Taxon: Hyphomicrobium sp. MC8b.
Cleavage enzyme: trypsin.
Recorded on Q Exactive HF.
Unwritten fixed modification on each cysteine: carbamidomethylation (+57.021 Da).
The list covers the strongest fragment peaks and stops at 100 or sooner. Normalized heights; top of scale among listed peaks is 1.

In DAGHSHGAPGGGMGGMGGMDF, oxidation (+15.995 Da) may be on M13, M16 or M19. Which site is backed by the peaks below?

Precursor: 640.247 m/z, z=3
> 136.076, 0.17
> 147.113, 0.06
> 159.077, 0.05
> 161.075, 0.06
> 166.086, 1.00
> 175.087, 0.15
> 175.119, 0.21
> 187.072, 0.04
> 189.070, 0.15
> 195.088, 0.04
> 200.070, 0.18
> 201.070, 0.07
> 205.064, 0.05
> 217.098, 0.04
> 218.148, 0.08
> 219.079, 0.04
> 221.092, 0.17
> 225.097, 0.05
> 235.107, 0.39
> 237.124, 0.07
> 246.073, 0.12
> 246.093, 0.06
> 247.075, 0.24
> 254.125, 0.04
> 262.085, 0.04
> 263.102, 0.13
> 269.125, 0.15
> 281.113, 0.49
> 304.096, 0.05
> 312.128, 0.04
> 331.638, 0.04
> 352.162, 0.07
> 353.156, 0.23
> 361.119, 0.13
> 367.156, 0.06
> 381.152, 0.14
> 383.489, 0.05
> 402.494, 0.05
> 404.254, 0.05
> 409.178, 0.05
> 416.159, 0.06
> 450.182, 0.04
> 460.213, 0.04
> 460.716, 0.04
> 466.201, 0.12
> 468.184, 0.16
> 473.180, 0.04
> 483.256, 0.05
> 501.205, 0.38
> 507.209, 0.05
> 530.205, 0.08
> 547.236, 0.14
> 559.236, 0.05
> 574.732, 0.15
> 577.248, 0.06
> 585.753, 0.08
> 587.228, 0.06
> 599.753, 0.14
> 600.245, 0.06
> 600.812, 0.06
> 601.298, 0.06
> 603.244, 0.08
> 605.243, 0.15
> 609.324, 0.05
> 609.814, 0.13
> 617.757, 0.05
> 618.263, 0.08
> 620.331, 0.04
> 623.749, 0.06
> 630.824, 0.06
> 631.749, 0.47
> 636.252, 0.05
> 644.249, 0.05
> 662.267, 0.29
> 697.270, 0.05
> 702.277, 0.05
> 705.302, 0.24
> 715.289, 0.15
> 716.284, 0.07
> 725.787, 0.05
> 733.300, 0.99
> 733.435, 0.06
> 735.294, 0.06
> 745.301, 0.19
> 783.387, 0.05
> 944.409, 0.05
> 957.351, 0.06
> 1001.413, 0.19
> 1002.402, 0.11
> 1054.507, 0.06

The modification is located at M13, i.e. DAGHSHGAPGGGM[Oxidation]GGMGGMDF. M13, not M16, is consistent with b13++ at 574.732, b14++ at 603.244 and b15++ at 631.749. Agreement with b13++ at 574.732, b14++ at 603.244 and b15++ at 631.749 is found for M13 but not for M19.

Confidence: 98%
Fragment assignments: a2 at 159.077, int GM-CO at 161.075, y1 at 166.086, b2 at 187.072, int GM at 189.070, int GH at 195.088, int GM[Oxidation] at 205.064, int MD-CO at 219.079, int HS at 225.097, int GGM at 246.093, int MD at 247.075, int GGM[Oxidation] at 262.085, y2-H2O at 263.102, int PGGG at 269.125, y2 at 281.113, int GMD at 304.096, b7++ at 331.638, a4 at 353.156, int GGMD at 361.119, b8++ at 367.156, b4 at 381.152, int PGGGM[Oxidation] at 416.159, b5-H2O at 450.182, b5 at 468.184, int PGGGM[Oxidation]G at 473.180, b12++ at 501.205, b13++ at 574.732, a6 at 577.248, b6-H2O at 587.228, b14++ at 603.244, b6 at 605.243, b15++ at 631.749, b7-H2O at 644.249, b7 at 662.267, b16++ at 697.270, a8 at 705.302, b8-H2O at 715.289, b17++ at 725.787, b8 at 733.300, b18-H2O++ at 745.301, b11 at 944.409, b12 at 1001.413